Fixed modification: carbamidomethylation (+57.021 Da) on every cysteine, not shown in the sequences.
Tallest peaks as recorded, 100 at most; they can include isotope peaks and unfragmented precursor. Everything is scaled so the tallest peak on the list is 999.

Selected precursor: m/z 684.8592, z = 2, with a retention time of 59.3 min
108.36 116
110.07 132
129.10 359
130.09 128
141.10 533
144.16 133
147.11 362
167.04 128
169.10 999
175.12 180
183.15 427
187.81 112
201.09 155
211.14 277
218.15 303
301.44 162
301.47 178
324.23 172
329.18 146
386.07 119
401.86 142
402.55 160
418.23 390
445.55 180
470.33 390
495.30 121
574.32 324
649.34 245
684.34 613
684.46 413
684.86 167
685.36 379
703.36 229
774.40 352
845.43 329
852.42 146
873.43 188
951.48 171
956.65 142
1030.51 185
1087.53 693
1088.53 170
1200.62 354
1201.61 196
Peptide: APLGGQAAEGVAEAK
P(correct): 0.99
PTMs: none
Molecular formula: C58H97N17O21
Monoisotopic mass: 1367.7045 Da
Bond coverage: 12 of 14
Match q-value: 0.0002
Stretches of unproven order: G5-Q6, A12-E13
Annotated peaks:
129.10: y1-H2O
130.09: y1-NH3
141.10: a2
147.11: y1
169.10: b2
183.15: int. PL-CO
201.09: int. AE
211.14: int. PL
218.15: y2
329.18: y3-H2O
418.23: y4
574.32: y6
649.34: y14++
684.86: parent++
703.36: y7
774.40: y8
845.43: y9
852.42: b10
951.48: b11
1030.51: y11
1087.53: y12
1088.53: y12 isotope
1200.62: y13
1201.61: y13 isotope

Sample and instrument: Biological source: Sus scrofa domesticus. Proteolytic enzyme: trypsin. Acquisition details: instrument Q Exactive HF, fragmentation HCD.